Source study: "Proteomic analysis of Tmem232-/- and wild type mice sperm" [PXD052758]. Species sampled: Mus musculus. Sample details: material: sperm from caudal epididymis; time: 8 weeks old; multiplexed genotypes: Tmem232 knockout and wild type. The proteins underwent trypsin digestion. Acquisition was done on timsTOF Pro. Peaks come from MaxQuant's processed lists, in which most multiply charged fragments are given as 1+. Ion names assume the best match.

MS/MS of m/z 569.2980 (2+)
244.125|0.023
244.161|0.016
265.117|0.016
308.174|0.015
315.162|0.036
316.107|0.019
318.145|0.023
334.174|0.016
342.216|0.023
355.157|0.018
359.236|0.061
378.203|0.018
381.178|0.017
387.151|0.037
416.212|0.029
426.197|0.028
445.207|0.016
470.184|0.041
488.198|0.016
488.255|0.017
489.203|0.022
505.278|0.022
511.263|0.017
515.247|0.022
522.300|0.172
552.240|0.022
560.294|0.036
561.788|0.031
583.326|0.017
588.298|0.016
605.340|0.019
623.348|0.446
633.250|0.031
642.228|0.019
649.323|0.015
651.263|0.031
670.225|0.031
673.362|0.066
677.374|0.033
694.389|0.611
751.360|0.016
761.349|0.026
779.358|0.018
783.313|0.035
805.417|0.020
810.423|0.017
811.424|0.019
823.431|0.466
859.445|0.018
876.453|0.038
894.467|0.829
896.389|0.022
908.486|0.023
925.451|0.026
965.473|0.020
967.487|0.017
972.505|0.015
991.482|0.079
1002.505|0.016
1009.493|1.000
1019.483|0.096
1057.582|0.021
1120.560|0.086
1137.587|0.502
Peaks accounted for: 1009.493 y9, 894.467 y8, 694.389 y6, 1137.587 precursor, 823.431 y7, 623.348 y5, 522.300 y4, 991.482 y9-H2O, 359.236 y3, 876.453 y8-H2O, 387.151 int(DAEA), 560.294 precursor-H2O²⁺, 315.162 b3, 677.374 y6-NH3, 426.197 b4-H2O, 761.349 b7-H2O, 244.125 b2, 342.216 y3-NH3, 505.278 y4-NH3, 515.247 b5, 805.417 y7-H2O, 605.340 y5-H2O, 378.203 int(TYL), 779.358 b7, 381.178 b7-H2O²⁺, 751.360 a7, 265.117 int(TY)
Best candidate: KDAEATYLAR
Certainty: very strong
Runners-up: none in contention
Share of listed intensity explained: 83%
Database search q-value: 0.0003
Protein: Keratin, type I cytoskeletal 19 (Krt19, P19001)
Species: Mus musculus